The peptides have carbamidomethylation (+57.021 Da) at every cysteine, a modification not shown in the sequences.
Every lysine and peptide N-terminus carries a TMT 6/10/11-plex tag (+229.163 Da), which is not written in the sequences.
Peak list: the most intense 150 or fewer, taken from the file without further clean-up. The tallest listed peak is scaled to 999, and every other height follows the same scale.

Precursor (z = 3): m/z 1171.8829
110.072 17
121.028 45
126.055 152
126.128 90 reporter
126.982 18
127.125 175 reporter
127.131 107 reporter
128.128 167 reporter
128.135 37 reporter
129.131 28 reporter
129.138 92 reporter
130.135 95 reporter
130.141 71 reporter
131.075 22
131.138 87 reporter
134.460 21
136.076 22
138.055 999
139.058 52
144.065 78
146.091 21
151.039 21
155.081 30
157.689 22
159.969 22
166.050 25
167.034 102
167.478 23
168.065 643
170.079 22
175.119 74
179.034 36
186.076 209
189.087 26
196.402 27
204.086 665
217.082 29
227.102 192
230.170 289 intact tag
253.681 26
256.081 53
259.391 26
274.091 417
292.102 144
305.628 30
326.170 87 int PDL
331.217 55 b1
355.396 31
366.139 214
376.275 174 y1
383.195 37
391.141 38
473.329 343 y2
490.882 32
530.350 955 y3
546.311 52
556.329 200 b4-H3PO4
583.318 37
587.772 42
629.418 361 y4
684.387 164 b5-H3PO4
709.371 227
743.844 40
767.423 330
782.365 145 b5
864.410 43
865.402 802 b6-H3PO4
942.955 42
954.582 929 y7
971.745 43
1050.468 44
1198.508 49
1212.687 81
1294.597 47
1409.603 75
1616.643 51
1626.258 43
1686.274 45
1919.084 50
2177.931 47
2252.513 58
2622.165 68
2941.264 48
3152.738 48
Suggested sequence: TGS[+79.9663]VQT[+79.9663]PPDLESSEEVDAAEGAPEVVGPK (90%)
Mods: phosphorylation on S3 and phosphorylation on T6
Elemental formula: C138[13C]8H237N33[15N]2O60P2
Precursor mass error: +0.4 ppm
Cleavages seen: 7 of 28
Species: Homo sapiens
Neutral mass: 3512.627 Da
Stretches of unproven order: G2-Q5, T6-A22, P23-V25

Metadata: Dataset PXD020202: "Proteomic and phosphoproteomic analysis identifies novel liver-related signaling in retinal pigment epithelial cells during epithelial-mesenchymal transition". Sample from Homo sapiens. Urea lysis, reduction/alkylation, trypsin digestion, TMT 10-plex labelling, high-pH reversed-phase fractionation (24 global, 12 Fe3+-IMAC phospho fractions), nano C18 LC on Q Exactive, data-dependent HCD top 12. Protease: trypsin. The spectra were recorded on Q Exactive. The software merged each recognised isotope cluster into one peak at charge 1.